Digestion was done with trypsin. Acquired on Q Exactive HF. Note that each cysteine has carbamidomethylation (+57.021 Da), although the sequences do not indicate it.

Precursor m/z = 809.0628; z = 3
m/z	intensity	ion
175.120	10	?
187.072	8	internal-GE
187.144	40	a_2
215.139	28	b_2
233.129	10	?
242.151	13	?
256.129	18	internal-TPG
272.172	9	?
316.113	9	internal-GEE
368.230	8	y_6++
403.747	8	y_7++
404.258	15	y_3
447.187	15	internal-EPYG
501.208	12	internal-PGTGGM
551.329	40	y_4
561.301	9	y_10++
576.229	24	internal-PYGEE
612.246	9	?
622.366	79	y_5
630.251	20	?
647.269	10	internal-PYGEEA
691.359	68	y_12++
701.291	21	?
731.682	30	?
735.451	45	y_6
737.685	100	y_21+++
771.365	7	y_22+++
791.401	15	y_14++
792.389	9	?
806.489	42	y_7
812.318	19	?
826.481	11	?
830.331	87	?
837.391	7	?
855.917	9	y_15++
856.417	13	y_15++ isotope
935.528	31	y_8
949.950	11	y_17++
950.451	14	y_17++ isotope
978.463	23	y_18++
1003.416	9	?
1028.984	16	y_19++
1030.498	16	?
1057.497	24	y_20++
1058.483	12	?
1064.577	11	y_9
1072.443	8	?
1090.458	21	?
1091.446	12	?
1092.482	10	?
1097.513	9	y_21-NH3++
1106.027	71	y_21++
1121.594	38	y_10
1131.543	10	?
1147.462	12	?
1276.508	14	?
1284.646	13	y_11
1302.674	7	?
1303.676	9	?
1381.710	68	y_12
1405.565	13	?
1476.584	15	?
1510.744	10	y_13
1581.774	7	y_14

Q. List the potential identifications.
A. ITPGTGGMEAEPYGEEALAFTRK
ID confidence: near certain, 99%
Also possible: none